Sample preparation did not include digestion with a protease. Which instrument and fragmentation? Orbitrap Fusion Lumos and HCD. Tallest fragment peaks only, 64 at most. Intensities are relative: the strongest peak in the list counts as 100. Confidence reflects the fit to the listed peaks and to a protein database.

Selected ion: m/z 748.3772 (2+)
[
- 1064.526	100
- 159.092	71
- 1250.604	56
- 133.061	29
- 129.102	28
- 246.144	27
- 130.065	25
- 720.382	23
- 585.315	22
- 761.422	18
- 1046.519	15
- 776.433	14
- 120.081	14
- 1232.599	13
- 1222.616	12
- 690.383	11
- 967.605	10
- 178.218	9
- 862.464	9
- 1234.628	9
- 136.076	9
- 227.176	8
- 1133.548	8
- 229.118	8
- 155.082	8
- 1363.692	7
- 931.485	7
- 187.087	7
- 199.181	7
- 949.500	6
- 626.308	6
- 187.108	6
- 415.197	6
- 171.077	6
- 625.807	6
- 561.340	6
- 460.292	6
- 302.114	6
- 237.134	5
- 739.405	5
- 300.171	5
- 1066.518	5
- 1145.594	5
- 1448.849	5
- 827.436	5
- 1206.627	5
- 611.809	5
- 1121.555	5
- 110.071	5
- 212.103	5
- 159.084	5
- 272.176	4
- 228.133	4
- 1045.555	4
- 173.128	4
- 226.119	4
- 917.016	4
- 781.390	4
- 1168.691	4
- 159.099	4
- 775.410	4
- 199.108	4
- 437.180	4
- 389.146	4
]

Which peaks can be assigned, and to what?
133.06,y1
246.14,y2
460.29,b4
561.34,b5
690.38,b6
761.42,b7
862.46,b8
949.50,b9
1064.53,b10
1250.60,b11
625.81,b11(2+)
1363.69,b12
228.13,y2-18
229.12,y2-17
415.20,y3-17
931.49,b9-18
1046.52,b10-18
1232.60,b11-18
1222.62,a11
272.18,internal WL-28
300.17,internal WL
302.11,internal DW
389.15,internal SDW
120.08,Imm-F
159.09,Imm-W
626.31,b11(2+)+i

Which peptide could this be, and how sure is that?
1. KLFATEATSDWLN 99%

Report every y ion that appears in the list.
y1 and y2.

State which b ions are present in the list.
b4, b5, b6, b7, b8, b9, b10, b11 and b12.

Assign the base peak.
The identity of the m/z 1064.526 peak is b10: the first 10 residues (KLFATEATSD), charge 1+.